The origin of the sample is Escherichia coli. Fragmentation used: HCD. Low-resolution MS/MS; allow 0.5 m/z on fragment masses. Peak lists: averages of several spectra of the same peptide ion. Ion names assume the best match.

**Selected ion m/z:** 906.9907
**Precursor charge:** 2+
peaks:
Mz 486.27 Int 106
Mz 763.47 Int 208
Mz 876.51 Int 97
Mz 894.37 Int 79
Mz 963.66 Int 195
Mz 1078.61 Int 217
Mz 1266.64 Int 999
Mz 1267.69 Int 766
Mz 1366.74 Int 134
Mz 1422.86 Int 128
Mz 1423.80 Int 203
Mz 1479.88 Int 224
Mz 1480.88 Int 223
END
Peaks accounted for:
- 763.47: y6
- 876.51: y7
- 963.66: y8
- 1078.61: y9
- 1266.64: y11
- 1422.86: y13
- 1479.88: y14
- 1423.80: b14-NH3
- 1267.69: y11+i
- 1480.88: y14+i
Leading candidate: GLYGGVTSDSLLNYLIK (90%)
Modifications: none
Calculated mass: 1811.9669 Da
Bond coverage: 7 of 16
Order taken from the database: G1-Y3, G5-V6, T7-S8, L12-K17